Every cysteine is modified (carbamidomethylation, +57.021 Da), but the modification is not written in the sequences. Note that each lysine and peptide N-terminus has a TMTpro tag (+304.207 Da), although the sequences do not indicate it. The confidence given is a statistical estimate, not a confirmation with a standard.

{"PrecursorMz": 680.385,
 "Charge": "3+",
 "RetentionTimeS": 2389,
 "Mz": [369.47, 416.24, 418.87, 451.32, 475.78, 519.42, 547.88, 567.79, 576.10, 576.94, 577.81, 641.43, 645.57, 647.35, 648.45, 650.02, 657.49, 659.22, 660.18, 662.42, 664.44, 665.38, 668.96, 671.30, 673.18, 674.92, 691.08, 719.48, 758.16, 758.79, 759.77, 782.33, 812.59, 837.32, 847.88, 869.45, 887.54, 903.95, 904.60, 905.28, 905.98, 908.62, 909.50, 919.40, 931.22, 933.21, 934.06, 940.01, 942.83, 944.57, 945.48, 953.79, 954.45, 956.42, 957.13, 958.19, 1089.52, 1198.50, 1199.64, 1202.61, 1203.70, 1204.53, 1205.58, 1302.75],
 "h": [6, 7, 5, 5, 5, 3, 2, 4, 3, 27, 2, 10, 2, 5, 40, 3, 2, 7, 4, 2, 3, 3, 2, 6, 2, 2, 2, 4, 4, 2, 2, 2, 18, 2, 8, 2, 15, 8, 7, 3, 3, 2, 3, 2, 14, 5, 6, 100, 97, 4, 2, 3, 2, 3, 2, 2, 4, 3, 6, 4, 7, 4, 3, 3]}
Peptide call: KVNSDEVGGEALGR
Certainty: 99%
Monoisotopic mass: 2038.1304 Da; Intensity explained: 21%; Cleavages seen: 9 of 13; Termini: one end was not made by the enzyme; Residues whose order the peaks leave open: S4-D5, E6-V7, G9-E10, A11-L12
Ions assigned:
416.24	y4
887.54	y9
1089.52	y11
1203.70	y12
1302.75	y13
576.94	b5++
691.08	b7++
719.48	b8++
812.59	b10++
904.60	b12++
933.21	b13++
641.43	b6++ or y7-H2O
1204.53	y12 isotope

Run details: This one is from Mus musculus. Enzyme used for proteolysis: trypsin. The instrument in this experiment was Orbitrap Eclipse; ions were fragmented by CID. Low-resolution MS/MS; allow 0.5 m/z on fragment masses.